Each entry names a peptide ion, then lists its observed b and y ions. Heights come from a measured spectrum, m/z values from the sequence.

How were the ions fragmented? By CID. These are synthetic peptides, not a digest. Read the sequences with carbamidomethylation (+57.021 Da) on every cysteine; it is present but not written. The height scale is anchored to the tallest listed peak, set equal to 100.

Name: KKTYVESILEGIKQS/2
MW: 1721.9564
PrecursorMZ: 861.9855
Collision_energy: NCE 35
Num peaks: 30
257.1972 2 b2
358.2449 1 b3
362.2034 17 y3
475.2875 3 y4
521.3082 5 b4
532.3090 15 y5
552.3008 1 y10 2+
601.8350 2 y11 2+
620.3766 12 b5
624.8453 8 b11 2+
661.3515 10 y6
681.3874 12 b12 2+
745.4349 35 b13 2+
749.4192 15 b6
774.4356 22 y7
797.9380 64 y14 2+
809.4642 100 b14 2+
836.4512 8 b7
887.5197 5 y8
949.5353 19 b8
974.5517 15 y9
1062.6194 18 b9
1103.5942 16 y10
1191.6620 36 b10
1202.6627 8 y11
1248.6835 7 b11
1361.7675 53 b12
1365.7261 8 y12
1466.7737 18 y13
1489.8624 12 b13

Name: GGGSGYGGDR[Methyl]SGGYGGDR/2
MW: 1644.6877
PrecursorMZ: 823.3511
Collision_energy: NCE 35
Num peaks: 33
290.1459 2 y2
316.1252 1 b5
347.1674 3 y3
404.1888 8 y4
469.7256 100 y9 2+
479.1885 3 b6
527.2390 4 y10 2+
555.7498 4 y11 2+
567.2521 6 y5
584.2605 5 y12 2+
593.2314 1 b8
621.7603 2 b14 2+
624.2736 8 y6
650.2711 2 b15 2+
665.7922 9 y13 2+
678.7818 2 b16 2+
681.2951 20 y7
694.3029 7 y14 2+
708.2584 17 b9
736.2953 3 b17 2+
737.8189 8 y15 2+
766.3297 22 y16 2+
768.3271 41 y8
878.3751 12 b10
938.4438 16 y9
965.4072 5 b11
1022.4286 7 b12
1079.4501 7 b13
1242.5134 8 b14
1299.5349 4 b15
1356.5563 3 b16
1471.5833 72 b17
1474.6306 2 y15

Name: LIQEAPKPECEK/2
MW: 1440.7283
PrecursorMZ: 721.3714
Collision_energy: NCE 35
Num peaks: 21
227.1754 2 b2
355.2340 6 b3
436.1860 6 y3
444.2182 2 y7 2+
479.7368 3 y8 2+
484.2766 7 b4
544.2581 2 y9 2+
555.3137 11 b5
608.2874 37 y10 2+
652.3665 1 b6
662.2814 35 y5
664.8294 13 y11 2+
780.4614 1 b7
790.3763 4 y6
887.4291 100 y7
958.4662 32 y8
1006.5568 5 b9
1087.5088 17 y9
1166.5874 2 b10
1215.5674 7 y10
1295.6300 6 b11

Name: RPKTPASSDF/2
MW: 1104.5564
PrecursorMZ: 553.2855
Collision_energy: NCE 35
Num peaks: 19
166.0863 3 y1
254.1611 9 b2
281.1132 4 y2
368.1452 2 y3
369.7165 2 b7 2+
382.2561 5 b3
413.2325 4 b8 2+
455.1772 2 y4
470.7460 100 b9 2+
483.3038 7 b4
526.2144 3 y5
623.2672 11 y6
651.3937 8 b6
724.3148 2 y7
738.4257 4 b7
825.4577 2 b8
852.4098 6 y8
940.4847 2 b9
949.4625 2 y9

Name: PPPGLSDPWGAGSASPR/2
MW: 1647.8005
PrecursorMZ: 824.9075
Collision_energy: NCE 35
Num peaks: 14
462.2711 2 b5
549.3031 2 b6
574.2944 3 y6
645.3315 2 y7
664.3301 49 b7
702.3529 4 y8
727.8548 31 y15 2+
776.3812 88 y16 2+
888.4323 2 y9
985.4850 100 y10
1100.5120 4 y11
1187.5439 5 y12
1357.6495 2 y14
1454.7023 15 y15

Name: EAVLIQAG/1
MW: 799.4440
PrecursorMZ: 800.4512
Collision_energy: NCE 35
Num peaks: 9
275.1350 4 y3
300.1554 4 b3
388.2191 7 y4
413.2395 15 b4
501.3031 6 y5
526.3235 46 b5
600.3715 4 y6
654.3821 42 b6
725.4192 100 b7

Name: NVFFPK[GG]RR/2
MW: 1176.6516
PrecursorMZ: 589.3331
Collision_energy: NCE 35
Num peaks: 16
175.1190 20 y1
214.1186 42 b2
331.2201 2 y2
335.7090 15 y4 2+
361.1870 73 b3
409.2432 36 y5 2+
424.2267 8 b6 2+
482.7774 100 y6 2+
508.2554 13 b4
532.3116 32 y7 2+
573.3580 58 y3
605.3082 3 b5
670.4107 33 y4
817.4791 27 y5
964.5475 20 y6
1003.5472 35 b7

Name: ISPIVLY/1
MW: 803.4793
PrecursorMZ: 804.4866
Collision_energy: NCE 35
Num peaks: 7
298.1761 3 b3
394.2336 3 y3
411.2602 5 b4
510.3286 66 b5
604.3705 55 y5
623.4127 100 b6
691.4025 3 y6

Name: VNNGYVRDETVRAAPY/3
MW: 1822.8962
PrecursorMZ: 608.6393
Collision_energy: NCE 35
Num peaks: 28
214.1186 5 b2
279.1339 36 y2
328.1616 2 b3
350.1711 1 y3
385.1830 2 b4
389.2163 2 y7 2+
453.7376 2 y8 2+
459.7250 2 b8 2+
524.2463 5 b9 2+
548.2463 12 b5
574.7702 3 b10 2+
577.3093 4 y5
589.3016 11 y10 2+
624.3044 1 b11 2+
638.8359 13 y11 2+
676.3777 4 y6
702.3549 4 b12 2+
720.3675 13 y12 2+
737.8735 5 b13 2+
748.8782 37 y13 2+
773.3920 85 b14 2+
777.4254 8 y7
803.4158 1 b7
805.8997 100 y14 2+
821.9185 3 b15 2+
862.9212 26 y15 2+
906.4680 2 y8
1021.4949 1 y9

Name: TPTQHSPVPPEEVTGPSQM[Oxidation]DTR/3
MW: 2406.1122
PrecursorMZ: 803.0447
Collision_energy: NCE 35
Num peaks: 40
276.1666 5 y2
425.6898 6 y7 2+
454.2005 5 y8 2+
473.2431 2 b9 2+
504.7244 6 y9 2+
538.2290 3 y4
554.2586 2 y10 2+
565.2729 1 b5
586.2908 3 b11 2+
618.7799 2 y11 2+
650.8120 10 b12 2+
652.3049 3 b6
666.2875 2 y5
700.3463 31 b13 2+
731.8276 2 y13 2+
749.3577 2 b7
750.8701 36 b14 2+
753.3196 3 y6
779.3808 26 b15 2+
780.3539 100 y14 2+
848.4261 47 b8
850.3723 31 y7
871.4232 2 b17 2+
878.4146 1 y16 2+
907.3938 31 y8
921.9305 2 y17 2+
935.4525 3 b18 2+
945.4789 1 b9
990.4600 2 y18 2+
1008.4415 23 y9
1066.4836 9 b20 2+
1107.5099 3 y10
1117.0076 3 b21 2+
1171.5742 2 b11
1236.5525 2 y11
1300.6168 2 b12
1399.6852 4 b13
1462.6478 1 y13
1500.7329 2 b14
1557.7544 3 b15